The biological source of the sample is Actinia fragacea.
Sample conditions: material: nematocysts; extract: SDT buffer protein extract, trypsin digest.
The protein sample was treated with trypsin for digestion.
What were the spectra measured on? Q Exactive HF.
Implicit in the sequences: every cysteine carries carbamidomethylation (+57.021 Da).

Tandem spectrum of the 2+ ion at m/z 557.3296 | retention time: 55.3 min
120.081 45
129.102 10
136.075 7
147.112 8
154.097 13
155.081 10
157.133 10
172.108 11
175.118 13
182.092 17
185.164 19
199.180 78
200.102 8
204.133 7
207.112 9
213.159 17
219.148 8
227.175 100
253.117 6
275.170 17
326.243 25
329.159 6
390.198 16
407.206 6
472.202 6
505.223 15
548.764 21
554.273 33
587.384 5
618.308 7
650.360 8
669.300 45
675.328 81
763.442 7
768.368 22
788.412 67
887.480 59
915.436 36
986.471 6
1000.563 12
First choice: ILVLGLDDAGK (confident, 99%)
Calculated mass: 1112.6441 Da
Precursor mass error: +0.5 ppm
Bonds covered: 10 of 10
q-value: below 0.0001
Source protein: ADP-ribosylation factor-like protein 3 (LOC116303450, A0A6P8IR22)
Position in protein: 62-72
Measured neutral mass: 1112.645 Da
Ion assignments: b2 227.18, y7 675.33, a2 199.18, y8 788.41, y9 887.48, b3 326.24, int LV-CO 185.16, y3 275.17, int LV 213.16, y4 390.20, y5 505.22, y10 1000.56, y1-H2O 129.10, y1 147.11, y6 618.31, y2 204.13, y7-H2O^2 329.16, y5^2 253.12